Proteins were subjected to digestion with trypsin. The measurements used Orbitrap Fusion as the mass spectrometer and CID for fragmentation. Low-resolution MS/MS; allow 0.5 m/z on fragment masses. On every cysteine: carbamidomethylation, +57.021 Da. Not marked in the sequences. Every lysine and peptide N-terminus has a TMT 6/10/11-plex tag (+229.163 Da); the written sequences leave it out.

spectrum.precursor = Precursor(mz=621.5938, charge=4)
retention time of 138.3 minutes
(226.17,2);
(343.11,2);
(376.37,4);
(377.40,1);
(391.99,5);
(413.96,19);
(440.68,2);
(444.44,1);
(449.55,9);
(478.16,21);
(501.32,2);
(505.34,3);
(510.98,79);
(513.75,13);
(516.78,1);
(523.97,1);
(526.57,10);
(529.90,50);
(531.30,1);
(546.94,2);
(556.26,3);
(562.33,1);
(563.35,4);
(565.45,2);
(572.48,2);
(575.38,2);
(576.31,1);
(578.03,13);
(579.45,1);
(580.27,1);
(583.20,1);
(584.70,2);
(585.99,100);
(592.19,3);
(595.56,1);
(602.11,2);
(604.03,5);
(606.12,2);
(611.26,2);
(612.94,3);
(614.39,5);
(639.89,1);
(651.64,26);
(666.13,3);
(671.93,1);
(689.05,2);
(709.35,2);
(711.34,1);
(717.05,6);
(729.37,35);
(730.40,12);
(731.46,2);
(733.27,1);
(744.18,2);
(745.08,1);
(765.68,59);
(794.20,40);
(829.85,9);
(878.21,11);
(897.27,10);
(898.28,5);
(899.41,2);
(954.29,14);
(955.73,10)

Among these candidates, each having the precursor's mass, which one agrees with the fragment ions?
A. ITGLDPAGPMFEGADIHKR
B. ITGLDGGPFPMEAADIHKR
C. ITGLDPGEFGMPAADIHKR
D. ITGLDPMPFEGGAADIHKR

ITGLDPAGPMFEGADIHKR, option A. The counts of b and y ions that match are 21 for A, 11 for B, 11 for C and 11 for D.

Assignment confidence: near certain, 99%
Assignments:
y8++: 578.03
y9++: 651.64
y11++: 765.68
y12+++: 529.90
y13++: 829.85
y14++: 878.21
b4+: 614.39
b5+: 729.37
b8+: 954.29
b9++: 526.57
y5++ or b7++: 449.55
y12++ or b14++: 794.20
y5+ or b7+: 897.27
b5+ M+1: 730.40